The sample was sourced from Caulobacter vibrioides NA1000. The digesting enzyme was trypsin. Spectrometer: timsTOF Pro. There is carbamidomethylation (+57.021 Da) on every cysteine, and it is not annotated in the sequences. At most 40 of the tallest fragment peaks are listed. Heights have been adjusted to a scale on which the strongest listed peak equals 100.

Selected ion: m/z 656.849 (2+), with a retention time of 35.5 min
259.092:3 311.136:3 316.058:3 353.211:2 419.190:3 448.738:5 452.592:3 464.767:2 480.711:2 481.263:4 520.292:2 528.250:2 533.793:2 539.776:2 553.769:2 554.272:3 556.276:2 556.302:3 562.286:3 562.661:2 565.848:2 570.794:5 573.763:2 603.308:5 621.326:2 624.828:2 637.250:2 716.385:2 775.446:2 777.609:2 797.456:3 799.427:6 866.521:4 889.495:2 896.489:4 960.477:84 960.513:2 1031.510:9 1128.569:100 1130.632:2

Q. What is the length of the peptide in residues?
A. The peptide is 12 residues long.

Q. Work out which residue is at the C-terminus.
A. R, arginine.

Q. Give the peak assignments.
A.
m/z 419.190: y3 +EDR
m/z 603.308: y5 +AI
m/z 716.385: y6 +L
m/z 960.477: y8 +PM(ox)
m/z 1031.510: y9 +A
m/z 1128.569: y10 +P
m/z 621.326: y11^2+ +L
m/z 353.211: b4
m/z 799.427: y7-64
m/z 556.276: y10-17^2+

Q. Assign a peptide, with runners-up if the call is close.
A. ALPAPM(ox)LAIEDR
Est. probability: 0.99